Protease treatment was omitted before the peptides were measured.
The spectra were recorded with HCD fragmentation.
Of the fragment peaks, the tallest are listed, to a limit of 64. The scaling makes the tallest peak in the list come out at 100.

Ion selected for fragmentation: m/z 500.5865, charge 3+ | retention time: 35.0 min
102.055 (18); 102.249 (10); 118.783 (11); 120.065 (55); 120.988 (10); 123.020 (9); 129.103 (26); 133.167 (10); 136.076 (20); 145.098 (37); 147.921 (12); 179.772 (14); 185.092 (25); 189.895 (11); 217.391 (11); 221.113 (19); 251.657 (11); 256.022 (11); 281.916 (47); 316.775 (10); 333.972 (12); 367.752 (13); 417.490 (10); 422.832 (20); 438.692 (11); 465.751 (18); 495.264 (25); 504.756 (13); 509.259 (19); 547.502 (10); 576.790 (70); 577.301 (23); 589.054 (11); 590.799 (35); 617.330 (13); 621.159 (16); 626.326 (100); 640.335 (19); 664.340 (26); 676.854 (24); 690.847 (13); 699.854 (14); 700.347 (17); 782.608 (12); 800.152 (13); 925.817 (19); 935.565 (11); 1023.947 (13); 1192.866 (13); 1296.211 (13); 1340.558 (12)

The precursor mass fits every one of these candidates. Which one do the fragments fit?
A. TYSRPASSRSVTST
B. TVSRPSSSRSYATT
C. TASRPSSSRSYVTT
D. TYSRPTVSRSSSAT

The answer is C, TASRPSSSRSYVTT. Compare the matched b and y ions: 3 for A, 5 for B, 9 for C and 3 for D.

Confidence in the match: 99%
Peak labels: {"120.065": "y1", "145.098": "a2", "590.799": "b11(2+)", "664.340": "y12(2+)", "495.264": "b5-H2O", "136.076": "imm. Y", "221.113": "y2", "509.259": "b10(2+)", "640.335": "b12(2+)", "102.055": "y1-H2O", "465.751": "b9(2+)", "699.854": "y13(2+)", "690.847": "b13(2+)"}